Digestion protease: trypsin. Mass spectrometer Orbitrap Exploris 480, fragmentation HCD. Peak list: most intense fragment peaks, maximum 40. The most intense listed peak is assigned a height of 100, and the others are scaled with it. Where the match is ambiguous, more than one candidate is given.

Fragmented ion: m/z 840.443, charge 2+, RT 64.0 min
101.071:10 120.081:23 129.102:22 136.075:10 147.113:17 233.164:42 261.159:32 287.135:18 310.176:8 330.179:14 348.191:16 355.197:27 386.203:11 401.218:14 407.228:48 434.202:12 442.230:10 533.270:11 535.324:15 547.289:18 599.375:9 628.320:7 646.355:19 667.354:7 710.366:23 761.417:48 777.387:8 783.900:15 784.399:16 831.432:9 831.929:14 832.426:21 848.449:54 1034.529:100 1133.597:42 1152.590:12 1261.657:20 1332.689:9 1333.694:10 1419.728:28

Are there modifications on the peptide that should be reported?
None to report.

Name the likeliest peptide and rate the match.
IFSAQVWSPEKPYK
How sure: 0.99
Could also be: n/a

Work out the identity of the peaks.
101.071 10 Q immonium
120.081 23 F immonium
129.102 22 y1-H2O
136.075 10 Y immonium
147.113 17 y1
233.164 42 a2
261.159 32 b2
287.135 18 internal SAQ
310.176 8 y2
330.179 14 b3-H2O
348.191 16 b3
355.197 27 internal PEK
386.203 11 internal SAQV
401.218 14 b4-H2O
407.228 48 y3
434.202 12 internal FSAQ
442.230 10 internal SPEK
533.270 11 ?
535.324 15 y4
547.289 18 b5
599.375 9 ?
628.320 7 ?
646.355 19 b6
667.354 7 ?
710.366 23 y12++
761.417 48 y6
777.387 8 ?
783.900 15 y13++
784.399 16 y13++ isotope
831.432 9 prec-H2O++
831.929 14 prec-NH3++
832.426 21 prec-NH3++ isotope
848.449 54 y7
1034.529 100 y8
1133.597 42 y9
1152.590 12 ?
1261.657 20 y10
1332.689 9 y11
1333.694 10 y11 isotope
1419.728 28 y12

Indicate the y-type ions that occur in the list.
y1, y2, y3, y4, y6, y7, y8, y9, y10, y11, y12 and y13.

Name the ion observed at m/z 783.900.
For m/z 783.900, the assignment is y13++: the last 13 residues (FSAQVWSPEKPYK), charge 2+.

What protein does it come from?
1,4-alpha-glucan branching enzyme (DWX27_04635, A0AAQ0LPH2, Bacteroides intestinalis), residues 142 to 155; number of other genes with the same peptide: 1.

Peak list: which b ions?
b2, b3, b5 and b6.